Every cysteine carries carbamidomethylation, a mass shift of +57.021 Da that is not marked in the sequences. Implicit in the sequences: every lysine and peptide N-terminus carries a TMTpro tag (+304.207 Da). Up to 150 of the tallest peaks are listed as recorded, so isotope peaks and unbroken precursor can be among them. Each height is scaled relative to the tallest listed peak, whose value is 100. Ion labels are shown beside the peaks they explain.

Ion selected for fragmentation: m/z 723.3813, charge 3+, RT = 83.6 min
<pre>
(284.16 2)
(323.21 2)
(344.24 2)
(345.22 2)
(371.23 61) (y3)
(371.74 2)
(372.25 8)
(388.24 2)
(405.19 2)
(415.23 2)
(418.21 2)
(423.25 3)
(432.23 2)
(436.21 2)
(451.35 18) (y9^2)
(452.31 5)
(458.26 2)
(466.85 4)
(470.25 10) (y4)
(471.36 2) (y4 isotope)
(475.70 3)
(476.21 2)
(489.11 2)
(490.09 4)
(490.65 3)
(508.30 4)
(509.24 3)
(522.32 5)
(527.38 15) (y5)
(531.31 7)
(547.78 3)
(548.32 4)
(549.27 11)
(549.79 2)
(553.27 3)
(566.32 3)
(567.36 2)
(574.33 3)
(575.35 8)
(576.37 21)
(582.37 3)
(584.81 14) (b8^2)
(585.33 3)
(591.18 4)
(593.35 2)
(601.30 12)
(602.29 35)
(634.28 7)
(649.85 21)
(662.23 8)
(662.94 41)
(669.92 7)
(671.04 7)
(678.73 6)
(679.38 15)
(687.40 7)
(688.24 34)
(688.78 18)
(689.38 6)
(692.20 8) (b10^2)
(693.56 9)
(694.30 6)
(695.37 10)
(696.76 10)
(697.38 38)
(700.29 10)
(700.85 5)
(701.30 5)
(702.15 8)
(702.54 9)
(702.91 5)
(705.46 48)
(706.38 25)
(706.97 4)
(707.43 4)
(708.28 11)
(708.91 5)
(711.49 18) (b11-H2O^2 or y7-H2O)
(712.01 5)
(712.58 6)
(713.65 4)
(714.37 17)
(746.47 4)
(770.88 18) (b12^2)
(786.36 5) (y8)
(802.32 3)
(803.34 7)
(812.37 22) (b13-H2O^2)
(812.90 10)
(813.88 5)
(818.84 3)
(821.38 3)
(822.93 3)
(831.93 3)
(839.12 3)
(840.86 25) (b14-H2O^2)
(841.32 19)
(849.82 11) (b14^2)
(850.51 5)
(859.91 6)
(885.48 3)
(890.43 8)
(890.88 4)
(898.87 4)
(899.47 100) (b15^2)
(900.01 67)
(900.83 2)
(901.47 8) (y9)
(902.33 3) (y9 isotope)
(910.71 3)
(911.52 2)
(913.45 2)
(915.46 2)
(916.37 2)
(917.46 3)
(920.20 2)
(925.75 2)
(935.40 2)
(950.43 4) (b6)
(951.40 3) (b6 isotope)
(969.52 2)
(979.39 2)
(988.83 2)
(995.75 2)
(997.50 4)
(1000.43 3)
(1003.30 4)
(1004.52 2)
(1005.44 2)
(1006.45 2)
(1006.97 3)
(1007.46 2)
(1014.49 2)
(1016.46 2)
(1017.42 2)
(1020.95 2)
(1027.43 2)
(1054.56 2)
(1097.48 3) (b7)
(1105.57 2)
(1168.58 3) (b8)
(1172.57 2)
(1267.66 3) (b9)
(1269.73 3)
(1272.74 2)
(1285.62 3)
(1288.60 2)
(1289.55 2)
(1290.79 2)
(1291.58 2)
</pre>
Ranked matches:
#1 SGDVTWFAVDGTTGVPVR, 0.99
Mods: only the fixed ones
Chemical formula: C91[13C]7H151N23[15N]2O30
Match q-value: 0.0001
Taxon: Streptomyces formicae
Measured neutral mass: 2167.122 Da
Stretches of unproven order: S1-W6, G11-T12, P16-R18

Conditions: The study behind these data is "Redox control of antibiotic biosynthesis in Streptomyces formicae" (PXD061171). The material is from Streptomyces formicae. Recorded for this sample: material: whole-cell biomass; medium: SFM agar; time: 5 days growth. The digest was prepared with trypsin. Recorded with CID fragmentation (instrument: Orbitrap Eclipse). Fragment masses are of low resolution, good to about 0.5 m/z.